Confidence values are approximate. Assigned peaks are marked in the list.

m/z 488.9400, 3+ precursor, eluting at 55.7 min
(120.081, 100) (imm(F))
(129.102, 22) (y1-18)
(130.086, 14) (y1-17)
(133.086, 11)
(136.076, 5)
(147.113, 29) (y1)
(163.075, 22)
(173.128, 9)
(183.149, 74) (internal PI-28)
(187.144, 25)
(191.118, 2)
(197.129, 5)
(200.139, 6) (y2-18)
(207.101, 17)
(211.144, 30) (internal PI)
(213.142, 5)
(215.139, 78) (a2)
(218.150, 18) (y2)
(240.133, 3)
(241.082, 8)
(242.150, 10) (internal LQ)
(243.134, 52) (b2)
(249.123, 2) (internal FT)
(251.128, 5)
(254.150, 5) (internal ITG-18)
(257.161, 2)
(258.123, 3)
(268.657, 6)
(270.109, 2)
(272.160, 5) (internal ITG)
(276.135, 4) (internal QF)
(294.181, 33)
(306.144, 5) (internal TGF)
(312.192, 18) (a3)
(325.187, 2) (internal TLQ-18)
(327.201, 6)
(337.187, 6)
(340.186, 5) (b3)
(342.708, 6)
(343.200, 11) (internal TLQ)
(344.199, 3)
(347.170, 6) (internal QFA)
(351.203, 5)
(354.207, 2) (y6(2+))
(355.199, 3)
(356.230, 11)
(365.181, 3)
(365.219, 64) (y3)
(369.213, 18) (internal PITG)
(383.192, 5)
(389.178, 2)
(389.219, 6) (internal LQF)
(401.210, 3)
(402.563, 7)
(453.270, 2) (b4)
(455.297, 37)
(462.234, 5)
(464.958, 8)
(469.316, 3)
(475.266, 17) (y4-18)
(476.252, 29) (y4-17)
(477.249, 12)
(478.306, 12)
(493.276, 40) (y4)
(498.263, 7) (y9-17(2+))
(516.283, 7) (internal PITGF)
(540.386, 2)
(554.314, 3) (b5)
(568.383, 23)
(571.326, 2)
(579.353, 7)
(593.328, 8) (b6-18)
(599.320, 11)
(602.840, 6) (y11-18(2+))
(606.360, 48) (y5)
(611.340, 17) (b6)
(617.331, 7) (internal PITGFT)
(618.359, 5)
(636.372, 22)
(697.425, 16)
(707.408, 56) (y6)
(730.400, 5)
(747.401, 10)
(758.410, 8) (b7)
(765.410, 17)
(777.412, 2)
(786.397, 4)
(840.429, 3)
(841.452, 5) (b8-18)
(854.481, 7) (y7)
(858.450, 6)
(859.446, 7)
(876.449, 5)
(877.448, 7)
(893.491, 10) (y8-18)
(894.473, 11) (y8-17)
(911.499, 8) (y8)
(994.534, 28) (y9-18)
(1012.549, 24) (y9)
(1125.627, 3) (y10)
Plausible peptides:
1) IEPITGFTLQFAK | 99%
Mods: none
Elemental formula: C70H109N15O19
Mass error: -2.9 ppm
Matched intensity: 67%
Bonds covered: 11 of 12
Source protein: Platelet glycoprotein 4 (CD36, P16671)
Position in protein: 373-385
Organism: Homo sapiens
Measured neutral mass: 1463.798 Da
Probable co-eluting peptide: KQVVLEEGTIAFK, 3+, precursor 487.95. Ions: b2 = 257.161, y2 = 294.181, b3 = 356.230, b4 = 455.297, y4 = 478.306, b5 = 568.383, y5 = 579.353, y6 = 636.372, b6 = 697.425, y7 = 765.410

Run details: Origin (species): Homo sapiens. Precursors were fragmented using HCD.